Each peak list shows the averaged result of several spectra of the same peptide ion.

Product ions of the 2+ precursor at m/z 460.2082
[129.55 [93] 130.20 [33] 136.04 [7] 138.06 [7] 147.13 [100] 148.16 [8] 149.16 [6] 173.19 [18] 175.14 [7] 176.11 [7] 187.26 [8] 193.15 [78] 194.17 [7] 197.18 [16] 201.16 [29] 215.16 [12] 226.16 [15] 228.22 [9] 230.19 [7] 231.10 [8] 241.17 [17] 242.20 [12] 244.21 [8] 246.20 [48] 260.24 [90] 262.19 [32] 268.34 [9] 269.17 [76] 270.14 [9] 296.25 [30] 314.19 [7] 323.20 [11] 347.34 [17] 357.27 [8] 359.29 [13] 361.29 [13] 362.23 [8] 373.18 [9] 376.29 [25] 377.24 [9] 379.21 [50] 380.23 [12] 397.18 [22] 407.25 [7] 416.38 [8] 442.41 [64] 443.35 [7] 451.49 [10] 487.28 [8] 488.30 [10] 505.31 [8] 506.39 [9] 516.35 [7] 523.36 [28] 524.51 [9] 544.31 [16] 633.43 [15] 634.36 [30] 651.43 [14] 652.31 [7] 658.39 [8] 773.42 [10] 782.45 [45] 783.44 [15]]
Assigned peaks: 147.13 y1 +K, 262.19 y2 +D, 376.29 y3 +N, 523.36 y4 +F, 651.43 y5 +Q, 782.45 y6 +M, 269.17 b2 +HM, 397.18 b3 +Q, 544.31 b4 +F, 658.39 b5 +N, 773.42 b6 +D, 244.21 y2-18, 505.31 y4-18, 634.36 y5-17, 379.21 b3-18, 241.17 a2, 516.35 a4, 451.49 precursor-18^2+, 524.51 y4 isotope, 652.31 y5 isotope, 783.44 y6 isotope
ID: HMQFNDK, firm
Molecular formula: C39H58N12O12S
Calculated monoisotopic mass: 918.4018 Da
Explained intensity: 40%
Cleavages seen: 6 of 6
Order not fixed by the main ion series: none

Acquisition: The sample was taken from Zea mays. The data were collected using HCD fragmentation. Fragment masses are of low resolution, good to about 0.5 m/z.